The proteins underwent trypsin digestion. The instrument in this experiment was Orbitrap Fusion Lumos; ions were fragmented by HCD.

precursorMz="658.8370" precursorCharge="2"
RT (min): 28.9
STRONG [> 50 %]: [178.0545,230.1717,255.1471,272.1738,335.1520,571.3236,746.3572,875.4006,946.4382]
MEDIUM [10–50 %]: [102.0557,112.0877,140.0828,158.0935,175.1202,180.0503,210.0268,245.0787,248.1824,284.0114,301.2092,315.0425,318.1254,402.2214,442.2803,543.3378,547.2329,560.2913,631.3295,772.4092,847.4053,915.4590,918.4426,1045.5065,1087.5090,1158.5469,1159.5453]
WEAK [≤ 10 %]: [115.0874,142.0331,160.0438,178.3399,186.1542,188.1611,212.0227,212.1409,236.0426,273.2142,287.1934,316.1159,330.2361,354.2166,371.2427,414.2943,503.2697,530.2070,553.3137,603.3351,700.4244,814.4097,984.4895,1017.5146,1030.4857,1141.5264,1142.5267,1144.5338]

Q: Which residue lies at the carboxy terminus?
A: Arginine [R].

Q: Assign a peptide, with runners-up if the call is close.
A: (+229.16)-GDTGADEAVPR - 99%

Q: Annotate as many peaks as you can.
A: b6 = 746.36 | b7 = 875.40 | y2-NH3 = 255.15 | y5 = 571.32 | y2 = 272.17 | b8 = 946.44 | tag ion = 230.17 | y9 = 915.46 | y4 = 442.28 | b2 = 402.22 | y1 = 175.12 | b5 = 631.33 | b4 = 560.29 | y1-NH3 = 158.09 | a8 = 918.44 | b9 = 1045.51 | int(DE) = 245.08 | immonium E = 102.06 | immonium R-NH3 = 112.09 | a7 = 847.41 | b1 = 287.19 | b3 = 503.27 | y8 = 814.41 | y3 = 371.24 | a9 = 1017.51 | a5 = 603.34 | int(ADE) = 316.12 | y3-NH3 = 354.22 | y10 = 1030.49 | y5-H2O = 553.31

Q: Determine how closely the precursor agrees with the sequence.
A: From the calculated m/z, 658.8358, an error of +1.8 ppm follows.

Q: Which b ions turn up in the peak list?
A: b1, b2, b3, b4, b5, b6, b7, b8 and b9.